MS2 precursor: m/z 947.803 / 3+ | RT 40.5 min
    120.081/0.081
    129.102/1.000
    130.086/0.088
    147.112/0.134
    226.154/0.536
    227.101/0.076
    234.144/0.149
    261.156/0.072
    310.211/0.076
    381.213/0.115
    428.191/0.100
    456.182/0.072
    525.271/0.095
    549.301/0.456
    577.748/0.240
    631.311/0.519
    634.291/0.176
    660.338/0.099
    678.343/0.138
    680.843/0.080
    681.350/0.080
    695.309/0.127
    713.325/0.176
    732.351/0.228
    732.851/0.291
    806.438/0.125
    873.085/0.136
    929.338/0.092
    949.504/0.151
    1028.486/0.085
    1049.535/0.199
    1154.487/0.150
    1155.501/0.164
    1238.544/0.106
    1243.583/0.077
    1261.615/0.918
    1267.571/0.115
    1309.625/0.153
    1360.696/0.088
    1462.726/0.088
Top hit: PKPENQDESELLTVPDGWKEPAFSK (prob. 99%)
Formula: C127H193N31O43; Calculated mass: 2840.3869 Da; Bonds covered: 12 of 24; From protein: KRR1 small subunit processome component homolog (KRR1, Q13601); Protein positions: 23-47; Measured neutral mass: 2840.387 Da; Order not shown by the fragments: P1-K2, P3-E10, L12-T13, P15-D16, G17-W18, P21-A22
Peaks accounted for:
y1-18	129.102
y11	1261.615
b2	226.154
y11^2+	631.311
y5	549.301
b13-18^2+ iso1	732.851
b10^2+	577.748
b13-18^2+	732.351
y9	1049.535
b11^2+	634.291
internal-PDGWKE	713.325
b10	1154.487
y2	234.144
y6	678.343
y1	147.112
y7	806.438
y3	381.213
b11	1267.571
y6-18	660.338
y9^2+	525.271
y1-17	130.086
immonium F	120.081
y12^2+ iso1	681.350
y12^2+	680.843
internal-PE	227.101
internal-PDGW	456.182

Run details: The biological source of the sample is Homo sapiens. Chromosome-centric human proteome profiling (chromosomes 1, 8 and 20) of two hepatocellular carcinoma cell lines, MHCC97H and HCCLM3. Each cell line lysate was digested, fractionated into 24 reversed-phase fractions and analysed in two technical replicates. Conditions of this sample: run type: fraction series; strain: HCCLM3; material: cells; health: hepatocellular carcinoma; method: Q Exactive, data-dependent LC-MS/MS. MS2 fragmentation method: HCD.